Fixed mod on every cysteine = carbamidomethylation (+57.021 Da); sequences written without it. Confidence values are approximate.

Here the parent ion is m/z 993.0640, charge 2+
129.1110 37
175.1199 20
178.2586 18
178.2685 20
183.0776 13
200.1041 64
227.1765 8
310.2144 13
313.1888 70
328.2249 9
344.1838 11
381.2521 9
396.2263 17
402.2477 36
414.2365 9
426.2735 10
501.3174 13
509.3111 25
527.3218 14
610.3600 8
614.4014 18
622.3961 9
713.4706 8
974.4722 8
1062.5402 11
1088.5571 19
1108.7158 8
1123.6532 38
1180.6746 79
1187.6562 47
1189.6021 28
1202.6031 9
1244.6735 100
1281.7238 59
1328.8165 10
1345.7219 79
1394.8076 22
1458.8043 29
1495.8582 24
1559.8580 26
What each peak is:
y1 +R 175.1199
y4 +GGL 402.2477
y5 +V 501.3174
y6 +L 614.4014
y7 +V 713.4706
y11 1187.6562
y12 +G 1244.6735
y13 +T 1345.7219
y14 +L 1458.8043
y15 +T 1559.8580
b2 +AQ 200.1041
b3 +L 313.1888
b4 +L 426.2735
b5 +T 527.3218
y11-CH4SO 1123.6532
y12-CH4SO 1180.6746
y13-CH4SO 1281.7238
y14-CH4SO 1394.8076
y15-CH4SO 1495.8582
b2-NH3 183.0776
b5-H2O 509.3111
b6-H2O 622.3961
internal LL 227.1765
internal LLT-H2O 310.2144
internal LLT 328.2249
Putative peptide: AQLLTLTGPEM[+15.9949]TVLVGGLR (0.99)
PTMs: oxidation on M11; Elemental formula: C87H153N23O27S; Calculated monoisotopic mass: 1984.1027 Da; Mass error: +5.4 ppm; Explained intensity: 79%; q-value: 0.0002; Protein match: Catalase-peroxidase (katG, Q2JZT8); Residues: 603-621; Species: Rhizobium etli; Stretches of unproven order: A1-Q2, P9-T12, G16-L18

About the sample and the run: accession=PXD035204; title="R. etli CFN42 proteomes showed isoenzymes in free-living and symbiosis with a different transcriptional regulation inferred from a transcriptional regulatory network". Sample source (organism): Rhizobium etli CFN 42. Recorded for this sample: strain: CFN42; material: bacteroids from root nodules; setting: symbiosis with Phaseolus vulgaris; time: 18 days post-inoculation. Digestion enzyme: trypsin. The fragmentation method was HCD, and the measurements were made on LTQ.